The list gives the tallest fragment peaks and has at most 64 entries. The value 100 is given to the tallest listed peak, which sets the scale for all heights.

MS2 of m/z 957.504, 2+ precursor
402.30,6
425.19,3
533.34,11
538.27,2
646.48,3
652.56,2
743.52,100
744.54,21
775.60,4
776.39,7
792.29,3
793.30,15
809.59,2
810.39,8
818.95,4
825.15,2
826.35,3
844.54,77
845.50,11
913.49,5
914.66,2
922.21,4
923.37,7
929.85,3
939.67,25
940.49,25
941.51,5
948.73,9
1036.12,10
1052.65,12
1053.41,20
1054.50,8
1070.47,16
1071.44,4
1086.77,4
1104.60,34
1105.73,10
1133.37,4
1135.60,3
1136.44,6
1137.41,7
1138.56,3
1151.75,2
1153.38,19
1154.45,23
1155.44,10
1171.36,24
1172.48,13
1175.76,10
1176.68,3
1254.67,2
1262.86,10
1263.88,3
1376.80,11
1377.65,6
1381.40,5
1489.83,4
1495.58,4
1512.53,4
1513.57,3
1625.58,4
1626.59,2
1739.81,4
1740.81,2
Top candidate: YNFLNSAFLTPLMLNR (almost certain)
Mods: none
Bonds covered: 12 of 15
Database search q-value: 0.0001
Explained peaks: y3 = 402.30, b3 = 425.19, y4 = 533.34, b4 = 538.27, y5 = 646.48, y6 = 743.52, y6 isotope = 744.54, b7-H2O = 792.29, b7-NH3 = 793.30, b7 = 810.39, y14++ = 818.95, y7 = 844.54, y7 isotope = 845.50, b8-NH3 = 940.49, b8-NH3 isotope = 941.51, parent-H2O++ = 948.73, b9-H2O = 1052.65, b9 = 1070.47, b9 isotope = 1071.44, y9-H2O = 1086.77, y9 = 1104.60, y9 isotope = 1105.73, y10 = 1175.76, y10 isotope = 1176.68, y11 = 1262.86, y11 isotope = 1263.88, y12 = 1376.80, y12 isotope = 1377.65, y13 = 1489.83, b15 = 1739.81, b15 isotope = 1740.81

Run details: Organisms in this study: Bathymodiolus thermophilus and Bathymodiolus azoricus. Recorded for this sample: material: gill tissue. Proteins were digested with trypsin. Low-resolution MS/MS; allow 0.5 m/z on fragment masses.